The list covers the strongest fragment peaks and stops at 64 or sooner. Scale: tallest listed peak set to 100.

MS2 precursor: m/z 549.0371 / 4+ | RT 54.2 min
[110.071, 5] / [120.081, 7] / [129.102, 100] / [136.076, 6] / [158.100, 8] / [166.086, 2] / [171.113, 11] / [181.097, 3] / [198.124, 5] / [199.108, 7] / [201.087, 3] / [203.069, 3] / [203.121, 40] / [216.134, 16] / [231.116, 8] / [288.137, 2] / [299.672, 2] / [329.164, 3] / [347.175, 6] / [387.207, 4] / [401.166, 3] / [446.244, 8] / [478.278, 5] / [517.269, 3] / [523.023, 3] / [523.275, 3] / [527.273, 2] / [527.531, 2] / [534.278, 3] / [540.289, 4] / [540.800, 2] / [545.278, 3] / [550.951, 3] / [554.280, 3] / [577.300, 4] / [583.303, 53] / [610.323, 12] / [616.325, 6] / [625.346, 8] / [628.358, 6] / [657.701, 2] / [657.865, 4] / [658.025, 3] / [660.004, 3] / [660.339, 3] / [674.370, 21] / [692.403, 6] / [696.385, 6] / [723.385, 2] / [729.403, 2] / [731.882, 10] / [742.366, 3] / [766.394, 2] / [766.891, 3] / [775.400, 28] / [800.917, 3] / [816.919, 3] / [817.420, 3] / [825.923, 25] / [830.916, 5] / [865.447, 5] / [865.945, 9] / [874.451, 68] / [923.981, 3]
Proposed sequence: SKMVPTSDKGRFYAFGRVF (99%)
Modified residues: none | Molecular formula: C101H153N27O26S | Precursor mass error: -0.4 ppm | Explained intensity: 66% | Protein: Elongation factor 2 (EEF2, P13639) | Position in protein: 399-417 | Order taken from the database: S1-K2, G10-Y13, G16-V18
Interpreted peaks: Imm-F (120.08) | Imm-Y (136.08) | y1 (166.09) | b2-H2O (198.12) | b2-NH3 (199.11) | int MV-CO (203.12) | b2 (216.13) | int MV (231.12) | b3-H2O (329.16) | b3 (347.18) | int PTSD (401.17) | b4 (446.24) | y4 (478.28) | y13(3+) (517.27) | y14(3+) (550.95) | y15(3+) (583.30) | y10(2+) (610.32) | y16(3+) (616.33) | y5 (625.35) | y17(3+) (660.00) | y17(3+) iso1 (660.34) | y11(2+) (674.37) | y6 (696.39) | y12(2+) (731.88) | y13-H2O(2+) (766.39) | y13-NH3(2+) (766.89) | y13(2+) (775.40) | y14-H2O(2+) (816.92) | y14-H2O(2+) iso1 (817.42) | y14(2+) (825.92) | y15-H2O(2+) (865.45) | y15-NH3(2+) (865.95) | y15(2+) (874.45) | y16(2+) (923.98)

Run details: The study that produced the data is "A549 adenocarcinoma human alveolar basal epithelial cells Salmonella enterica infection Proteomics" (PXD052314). The study's record names Escherichia coli and Homo sapiens. Peptides analyzed as is, no protease digest. Instrument: Orbitrap Exploris 480, HCD.